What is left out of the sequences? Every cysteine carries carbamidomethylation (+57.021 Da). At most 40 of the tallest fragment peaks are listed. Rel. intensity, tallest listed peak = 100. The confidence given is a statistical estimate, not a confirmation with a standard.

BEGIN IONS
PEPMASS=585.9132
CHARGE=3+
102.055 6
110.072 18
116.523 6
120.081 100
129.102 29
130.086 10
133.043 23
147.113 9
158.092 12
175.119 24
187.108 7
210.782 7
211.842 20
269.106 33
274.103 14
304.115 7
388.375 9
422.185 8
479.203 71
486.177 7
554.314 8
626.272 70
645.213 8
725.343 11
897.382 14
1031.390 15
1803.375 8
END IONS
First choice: MHSECLTGDVFGSCR (99%)
Theoretical neutral mass: 1754.7175 Da; Mass error: +0.2 ppm; Intensity explained: 77%; Backbone bonds with an ion: 8 of 14; Taxon: Cupriavidus necator; Residues the ladder does not order: M1-H2, S3-C5, L6-T7, G8-D9, S13-C14
Peak assignments: 102.06 [Imm-E]; 110.07 [Imm-H]; 120.08 [Imm-F]; 133.04 [Imm-C(cam)]; 158.09 [y1-NH3]; 175.12 [y1]; 269.11 [b2]; 274.10 [internal-TGD]; 422.19 [y3]; 479.20 [y4]; 626.27 [y5]; 645.21 [b5]; 725.34 [y6]; 897.38 [y8]; 1031.39 [b9]

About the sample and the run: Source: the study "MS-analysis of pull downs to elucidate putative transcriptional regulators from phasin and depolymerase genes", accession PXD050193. Derived from Cupriavidus necator H16. Experimental condition: strain: Re2058/pCB113 (derived from H16); material: promoter pull-down eluate from crude protein extract; medium: mineral salts medium with canola oil and urea; treatment: promoter DNA pull-down. The enzyme used for digestion was trypsin. Acquisition instrument: Q Exactive HF. Peaks come from MaxQuant's processed lists, in which most multiply charged fragments are given as 1+.